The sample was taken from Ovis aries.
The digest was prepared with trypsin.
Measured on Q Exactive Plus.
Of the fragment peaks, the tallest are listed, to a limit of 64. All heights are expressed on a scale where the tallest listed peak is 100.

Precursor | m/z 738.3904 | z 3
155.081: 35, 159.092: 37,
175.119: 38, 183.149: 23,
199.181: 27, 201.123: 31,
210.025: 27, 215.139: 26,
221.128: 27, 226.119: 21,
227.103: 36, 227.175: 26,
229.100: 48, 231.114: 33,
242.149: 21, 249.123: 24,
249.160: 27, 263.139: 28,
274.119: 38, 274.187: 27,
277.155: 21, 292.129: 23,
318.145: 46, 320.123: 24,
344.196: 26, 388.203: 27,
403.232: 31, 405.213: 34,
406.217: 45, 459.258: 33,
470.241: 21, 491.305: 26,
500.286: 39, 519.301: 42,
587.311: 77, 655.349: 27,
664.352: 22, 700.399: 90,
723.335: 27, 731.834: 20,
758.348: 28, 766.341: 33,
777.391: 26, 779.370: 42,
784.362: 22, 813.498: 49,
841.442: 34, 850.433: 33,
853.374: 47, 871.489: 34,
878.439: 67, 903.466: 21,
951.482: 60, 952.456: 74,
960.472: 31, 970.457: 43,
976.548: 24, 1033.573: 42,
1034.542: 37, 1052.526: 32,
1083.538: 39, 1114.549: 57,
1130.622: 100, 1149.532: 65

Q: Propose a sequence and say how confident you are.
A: SSQAHSSVSVLPGYLISPEVR
Match confidence: near certain, 99%
Lower-ranked matches: none found

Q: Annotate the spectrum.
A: y10 = 1130.622, y6 = 700.399, y5 = 587.311, b10-18 = 952.456, y7 = 813.498, b9-18 = 853.374, PGY internal = 318.145, b10 = 970.457, y9 = 1033.573, y4 = 500.286, b11 = 1083.538, y1 = 175.119, b8-18 = 766.341, y3 = 403.232, y2 = 274.187, y8 = 976.548, b8 = 784.362

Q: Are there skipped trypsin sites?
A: It has none.

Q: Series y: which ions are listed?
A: y1, y2, y3, y4, y5, y6, y7, y8, y9 and y10.

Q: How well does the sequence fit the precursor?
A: Calculated m/z 738.3902 implies an error of +0.3 ppm.

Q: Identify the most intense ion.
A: m/z 1130.622: y10, the last 10 residues (PGYLISPEVR), charge 1+.